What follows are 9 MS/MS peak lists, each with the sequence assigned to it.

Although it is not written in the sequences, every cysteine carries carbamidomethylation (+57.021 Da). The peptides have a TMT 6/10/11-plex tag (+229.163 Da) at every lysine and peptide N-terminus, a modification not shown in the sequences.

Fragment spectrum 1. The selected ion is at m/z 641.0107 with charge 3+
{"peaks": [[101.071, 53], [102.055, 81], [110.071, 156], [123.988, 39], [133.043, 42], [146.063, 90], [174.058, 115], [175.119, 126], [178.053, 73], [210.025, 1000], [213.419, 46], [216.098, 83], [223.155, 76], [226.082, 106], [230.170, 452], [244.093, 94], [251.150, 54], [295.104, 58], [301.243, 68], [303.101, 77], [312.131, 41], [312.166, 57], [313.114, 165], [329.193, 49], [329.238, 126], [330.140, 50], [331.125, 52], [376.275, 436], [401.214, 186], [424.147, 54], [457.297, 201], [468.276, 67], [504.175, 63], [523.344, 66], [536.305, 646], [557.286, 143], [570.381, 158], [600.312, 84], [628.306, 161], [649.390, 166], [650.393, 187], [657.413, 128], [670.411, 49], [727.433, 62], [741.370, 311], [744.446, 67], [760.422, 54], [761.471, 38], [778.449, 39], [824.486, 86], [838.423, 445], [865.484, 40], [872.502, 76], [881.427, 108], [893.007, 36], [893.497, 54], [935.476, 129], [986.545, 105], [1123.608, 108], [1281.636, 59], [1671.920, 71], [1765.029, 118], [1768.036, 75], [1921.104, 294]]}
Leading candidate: VQISSQNPPPSPMPGR (almost certain, 99%)
Error: +0.6 ppm
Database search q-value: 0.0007
Source protein: Protein TANC1 (TANC1, Q9C0D5)
Marked peaks: 175.119: y1, 329.193: y3, 557.286: y5, 741.370: y7, 838.423: y8, 935.476: y9, 329.238: b1, 457.297: b2, 570.381: b3, 657.413: b4, 744.446: b5, 872.502: b6, 986.545: b7, 312.166: y3-NH3, 301.243: a1, 312.131: internal SQN-H2O, 330.140: internal SQN, 101.071: imm. Q, 230.170: whole tag

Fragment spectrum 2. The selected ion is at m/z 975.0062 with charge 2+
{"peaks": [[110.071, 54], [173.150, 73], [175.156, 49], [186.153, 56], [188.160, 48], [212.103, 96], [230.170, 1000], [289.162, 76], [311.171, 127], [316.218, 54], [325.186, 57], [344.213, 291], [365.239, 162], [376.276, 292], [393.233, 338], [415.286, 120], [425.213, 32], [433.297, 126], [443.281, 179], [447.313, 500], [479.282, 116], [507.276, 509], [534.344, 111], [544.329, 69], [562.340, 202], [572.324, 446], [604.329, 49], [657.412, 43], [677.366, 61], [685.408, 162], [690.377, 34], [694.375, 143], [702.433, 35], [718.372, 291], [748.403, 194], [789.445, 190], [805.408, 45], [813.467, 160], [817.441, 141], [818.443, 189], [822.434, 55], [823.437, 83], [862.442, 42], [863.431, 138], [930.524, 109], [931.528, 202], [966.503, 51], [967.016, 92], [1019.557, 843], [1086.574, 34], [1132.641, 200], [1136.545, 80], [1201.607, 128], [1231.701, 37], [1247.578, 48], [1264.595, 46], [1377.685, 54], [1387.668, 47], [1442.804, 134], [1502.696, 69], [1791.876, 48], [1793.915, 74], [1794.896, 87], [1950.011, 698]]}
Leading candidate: NVELQCLDADDAK (almost certain, 99%)
Error: +0.1 ppm
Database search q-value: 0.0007
Source protein: Band 3 anion transport protein (SLC4A1, P02730)
Marked peaks: 376.276: y1, 447.313: y2, 562.340: y3, 677.366: y4, 748.403: y5, 863.431: y6, 1136.545: y8, 1264.595: y9, 1377.685: y10, 344.213: b1, 443.281: b2, 572.324: b3, 685.408: b4, 813.467: b5, 1086.574: b7, 1201.607: b8, 1387.668: b10, 1502.696: b11, 1247.578: y9-NH3, 316.218: a1, 415.286: a2, 544.329: a3, 657.412: a4, 230.170: whole tag

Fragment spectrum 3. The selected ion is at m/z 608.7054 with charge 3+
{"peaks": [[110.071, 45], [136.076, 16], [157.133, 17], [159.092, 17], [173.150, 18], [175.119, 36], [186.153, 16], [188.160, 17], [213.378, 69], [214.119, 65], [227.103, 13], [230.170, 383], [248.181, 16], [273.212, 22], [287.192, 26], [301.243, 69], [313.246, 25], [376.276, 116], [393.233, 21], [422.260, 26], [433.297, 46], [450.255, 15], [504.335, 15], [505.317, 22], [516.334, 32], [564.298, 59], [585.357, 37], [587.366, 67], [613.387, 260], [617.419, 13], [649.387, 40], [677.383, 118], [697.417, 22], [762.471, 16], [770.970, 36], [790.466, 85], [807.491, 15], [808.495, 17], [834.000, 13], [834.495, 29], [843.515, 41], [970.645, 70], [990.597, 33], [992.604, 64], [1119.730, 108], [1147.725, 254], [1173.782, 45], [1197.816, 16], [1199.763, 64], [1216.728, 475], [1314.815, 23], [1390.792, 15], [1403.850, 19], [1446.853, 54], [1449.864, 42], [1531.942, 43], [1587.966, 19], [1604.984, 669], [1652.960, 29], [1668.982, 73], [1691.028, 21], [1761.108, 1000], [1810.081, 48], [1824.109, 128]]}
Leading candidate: GYNLLKPM[Oxidation]GK (highly likely, 90%)
Error: -0.2 ppm
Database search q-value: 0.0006
Source protein: Synaptic vesicle membrane protein VAT-1 homolog (VAT1, Q99536)
Marked peaks: 376.276: y1, 433.297: y2, 287.192: b1, 450.255: b2, 564.298: b3, 677.383: b4, 790.466: b5, 1147.725: b6, 516.334: y3-CH4SO, 613.387: y4-CH4SO, 970.645: y5-CH4SO, 422.260: a2, 649.387: a4, 762.471: a5, 1119.730: a6, 1824.109: p, 136.076: imm. Y, 230.170: whole tag

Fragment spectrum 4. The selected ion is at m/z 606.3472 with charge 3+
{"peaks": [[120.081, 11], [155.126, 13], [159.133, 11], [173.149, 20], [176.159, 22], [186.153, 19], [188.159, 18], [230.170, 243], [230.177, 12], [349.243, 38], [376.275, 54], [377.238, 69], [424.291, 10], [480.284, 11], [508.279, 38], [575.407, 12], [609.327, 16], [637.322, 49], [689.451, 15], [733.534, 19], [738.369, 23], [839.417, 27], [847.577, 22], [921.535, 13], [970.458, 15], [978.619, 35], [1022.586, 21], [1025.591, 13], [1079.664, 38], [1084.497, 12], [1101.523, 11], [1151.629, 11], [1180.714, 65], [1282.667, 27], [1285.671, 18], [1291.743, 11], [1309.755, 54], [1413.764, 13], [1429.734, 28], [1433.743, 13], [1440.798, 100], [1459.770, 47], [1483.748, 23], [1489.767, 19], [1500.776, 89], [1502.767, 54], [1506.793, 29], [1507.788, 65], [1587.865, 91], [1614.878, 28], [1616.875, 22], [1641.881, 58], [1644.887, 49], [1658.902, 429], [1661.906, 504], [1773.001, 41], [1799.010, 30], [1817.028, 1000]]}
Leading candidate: FMETTMNKK (almost certain, 99%)
Error: +0.1 ppm
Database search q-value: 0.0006
Source protein: Guanylate-binding protein 6 (GBP6, Q6ZN66)
Marked peaks: 376.275: y1, 733.534: y2, 847.577: y3, 424.291: y3(2+), 978.619: y4, 1079.664: y5, 1180.714: y6, 1309.755: y7, 1440.798: y8, 377.238: b1, 508.279: b2, 637.322: b3, 738.369: b4, 839.417: b5, 970.458: b6, 1084.497: b7, 1291.743: y7-H2O, 349.243: a1, 480.284: a2, 609.327: a3, 1817.028: p, 120.081: imm. F, 230.170: whole tag

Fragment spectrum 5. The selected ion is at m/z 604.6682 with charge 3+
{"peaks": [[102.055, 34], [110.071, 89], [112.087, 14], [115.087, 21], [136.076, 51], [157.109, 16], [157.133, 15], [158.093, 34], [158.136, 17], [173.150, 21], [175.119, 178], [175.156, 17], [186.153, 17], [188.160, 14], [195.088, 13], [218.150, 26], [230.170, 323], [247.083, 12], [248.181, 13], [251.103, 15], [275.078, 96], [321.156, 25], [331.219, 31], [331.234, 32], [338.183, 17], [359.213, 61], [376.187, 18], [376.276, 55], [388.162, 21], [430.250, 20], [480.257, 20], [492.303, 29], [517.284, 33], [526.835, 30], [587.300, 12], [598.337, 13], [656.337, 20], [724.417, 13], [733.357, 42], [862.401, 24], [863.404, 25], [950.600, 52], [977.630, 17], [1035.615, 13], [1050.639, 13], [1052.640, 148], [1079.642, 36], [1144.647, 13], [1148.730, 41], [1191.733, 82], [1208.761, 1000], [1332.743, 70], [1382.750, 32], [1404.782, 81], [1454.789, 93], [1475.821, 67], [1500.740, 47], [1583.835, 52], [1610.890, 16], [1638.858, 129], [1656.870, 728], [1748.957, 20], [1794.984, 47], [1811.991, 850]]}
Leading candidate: EASSEELKAAYR (highly likely, 90%)
Error: -0.2 ppm
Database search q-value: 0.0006
Source protein: DnaJ homolog subfamily C member 11 (DNAJC11, Q9NVH1)
Marked peaks: 175.119: y1, 338.183: y2, 480.257: y4, 950.600: y6, 1079.642: y7, 1382.750: y10, 359.213: b1, 430.250: b2, 517.284: b3, 733.357: b5, 862.401: b6, 1332.743: b8, 157.109: y1-H2O, 158.093: y1-NH3, 321.156: y2-NH3, 331.219: a1, 1811.991: p, 102.055: imm. E, 112.087: imm. R-NH3, 136.076: imm. Y, 230.170: whole tag, 863.404: b6+i

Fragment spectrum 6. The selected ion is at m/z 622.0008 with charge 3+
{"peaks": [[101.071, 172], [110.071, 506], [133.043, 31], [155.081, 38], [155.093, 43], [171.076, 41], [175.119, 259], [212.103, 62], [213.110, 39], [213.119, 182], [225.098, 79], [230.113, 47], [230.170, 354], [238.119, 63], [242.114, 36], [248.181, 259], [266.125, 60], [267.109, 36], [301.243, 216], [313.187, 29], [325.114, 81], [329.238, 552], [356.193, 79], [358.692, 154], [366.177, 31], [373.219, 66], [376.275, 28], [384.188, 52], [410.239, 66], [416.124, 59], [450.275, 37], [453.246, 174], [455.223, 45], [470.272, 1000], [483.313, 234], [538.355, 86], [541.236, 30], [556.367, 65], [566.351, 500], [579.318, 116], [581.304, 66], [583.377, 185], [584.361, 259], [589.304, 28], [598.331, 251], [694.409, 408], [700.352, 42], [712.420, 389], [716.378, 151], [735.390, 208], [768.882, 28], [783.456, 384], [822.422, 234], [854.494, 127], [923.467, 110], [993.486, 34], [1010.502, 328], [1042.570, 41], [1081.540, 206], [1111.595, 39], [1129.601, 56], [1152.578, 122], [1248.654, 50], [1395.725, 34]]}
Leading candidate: VPGTQAASTSHQPPTR (almost certain, 99%)
Error: +0.2 ppm
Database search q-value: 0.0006
Source protein: NEDD4-binding protein 1 (N4BP1, O75113)
Marked peaks: 175.119: y1, 373.219: y3, 470.272: y4, 598.331: y5, 735.390: y6, 822.422: y7, 923.467: y8, 1010.502: y9, 1081.540: y10, 1152.578: y11, 329.238: b1, 483.313: b3, 584.361: b4, 712.420: b5, 783.456: b6, 854.494: b7, 1042.570: b9, 1129.601: b10, 356.193: y3-NH3, 453.246: y4-NH3, 581.304: y5-NH3, 566.351: b4-H2O, 694.409: b5-H2O, 1111.595: b10-H2O, 1248.654: b11-H2O, 301.243: a1, 556.367: a4, 155.081: internal PG, 212.103: internal TQ-H2O, 225.098: internal SH, 230.113: internal TQ, 266.125: internal HQ, 384.188: internal PGTQ, 455.223: internal PGTQA, 101.071: imm. Q, 110.071: imm. H, 230.170: whole tag

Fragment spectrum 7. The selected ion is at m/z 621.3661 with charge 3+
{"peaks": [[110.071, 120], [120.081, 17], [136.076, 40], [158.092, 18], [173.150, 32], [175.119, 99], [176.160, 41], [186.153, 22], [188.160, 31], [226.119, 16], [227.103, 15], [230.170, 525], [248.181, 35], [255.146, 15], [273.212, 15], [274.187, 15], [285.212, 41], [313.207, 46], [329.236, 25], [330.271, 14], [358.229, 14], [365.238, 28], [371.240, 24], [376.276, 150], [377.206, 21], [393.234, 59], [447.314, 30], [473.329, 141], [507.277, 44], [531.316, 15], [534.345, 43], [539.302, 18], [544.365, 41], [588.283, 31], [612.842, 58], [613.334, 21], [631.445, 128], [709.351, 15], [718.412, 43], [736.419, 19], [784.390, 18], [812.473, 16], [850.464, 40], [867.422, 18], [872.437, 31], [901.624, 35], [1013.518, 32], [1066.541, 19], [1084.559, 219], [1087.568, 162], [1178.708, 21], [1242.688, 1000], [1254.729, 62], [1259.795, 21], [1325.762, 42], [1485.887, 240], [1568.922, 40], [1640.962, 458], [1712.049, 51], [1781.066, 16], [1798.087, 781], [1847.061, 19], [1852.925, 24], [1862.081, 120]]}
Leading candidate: M[Oxidation]PEMNIKAPK (highly likely, 90%)
Error: -0.5 ppm
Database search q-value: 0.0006
Source protein: Neuroblast differentiation-associated protein AHNAK (AHNAK, Q09666)
Marked peaks: 376.276: y1, 473.329: y2, 544.365: y3, 901.624: y4, 1259.795: y7, 1485.887: y9, 377.206: b1, 539.302: b3-CH4SO, 784.390: b5-CH4SO, 1254.729: b7-CH4SO, 1325.762: b8-CH4SO, 1862.081: p, 230.170: whole tag

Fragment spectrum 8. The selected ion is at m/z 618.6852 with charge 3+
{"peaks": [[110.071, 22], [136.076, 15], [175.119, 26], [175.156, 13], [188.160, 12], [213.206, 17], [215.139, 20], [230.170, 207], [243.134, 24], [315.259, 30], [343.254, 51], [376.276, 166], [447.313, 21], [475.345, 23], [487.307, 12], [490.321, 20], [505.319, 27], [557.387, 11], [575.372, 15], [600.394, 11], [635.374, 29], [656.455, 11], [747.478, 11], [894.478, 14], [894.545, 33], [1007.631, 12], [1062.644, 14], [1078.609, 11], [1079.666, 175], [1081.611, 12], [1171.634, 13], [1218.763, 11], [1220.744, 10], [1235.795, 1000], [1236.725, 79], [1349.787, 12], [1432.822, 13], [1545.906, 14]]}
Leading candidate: ITLVSSGSGTM[Oxidation]GAAK (highly likely, 90%)
Error: +0.2 ppm
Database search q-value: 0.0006
Source protein: Flotillin-1 (FLOT1, O75955)
Marked peaks: 376.276: y1, 447.313: y2, 575.372: y4, 343.254: b1, 557.387: b3, 656.455: b4, 315.259: a1, 230.170: whole tag

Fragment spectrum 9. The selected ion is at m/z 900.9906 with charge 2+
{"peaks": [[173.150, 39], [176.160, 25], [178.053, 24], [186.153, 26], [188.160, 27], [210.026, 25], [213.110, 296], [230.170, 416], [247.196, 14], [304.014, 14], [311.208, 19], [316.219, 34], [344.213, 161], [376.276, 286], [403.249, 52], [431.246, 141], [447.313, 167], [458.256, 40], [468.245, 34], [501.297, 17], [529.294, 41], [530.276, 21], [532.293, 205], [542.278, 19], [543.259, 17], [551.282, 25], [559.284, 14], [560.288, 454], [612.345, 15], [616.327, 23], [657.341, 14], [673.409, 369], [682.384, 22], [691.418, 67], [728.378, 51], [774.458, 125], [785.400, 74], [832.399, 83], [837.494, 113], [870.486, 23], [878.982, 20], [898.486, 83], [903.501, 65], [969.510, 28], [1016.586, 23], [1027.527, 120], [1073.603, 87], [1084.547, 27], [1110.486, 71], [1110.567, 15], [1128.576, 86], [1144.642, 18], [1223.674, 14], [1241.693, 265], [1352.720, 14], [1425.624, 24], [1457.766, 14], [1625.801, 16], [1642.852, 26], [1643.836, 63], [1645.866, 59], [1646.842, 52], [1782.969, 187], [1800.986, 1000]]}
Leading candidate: NSEPAGLETPEAK (almost certain, 99%)
Error: -0.2 ppm
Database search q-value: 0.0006
Source protein: Bifunctional glutamate/proline--tRNA ligase (EPRS1, P07814)
Marked peaks: 376.276: y1, 447.313: y2, 673.409: y4, 774.458: y5, 903.501: y6, 1016.586: y7, 1073.603: y8, 1144.642: y9, 1241.693: y10, 1457.766: y12, 344.213: b1, 431.246: b2, 560.288: b3, 657.341: b4, 728.378: b5, 785.400: b6, 898.486: b7, 1027.527: b8, 1128.576: b9, 1223.674: y10-H2O, 612.345: y10-H2O(2+), 1352.720: y11-H2O, 542.278: b3-H2O, 543.259: b3-NH3, 1110.567: b9-H2O, 316.219: a1, 403.249: a2, 532.293: a3, 870.486: a7, 1800.986: p, 468.245: internal PAGLE, 230.170: whole tag

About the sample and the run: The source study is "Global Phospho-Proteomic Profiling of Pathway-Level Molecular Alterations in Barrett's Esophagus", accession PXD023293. The material is from Homo sapiens. Digestion was done with trypsin. Tandem mass spectra were obtained on Q Exactive HF-X. These are deconvoluted peaks, so an ion of higher charge, the precursor included, can appear at its 1+ m/z.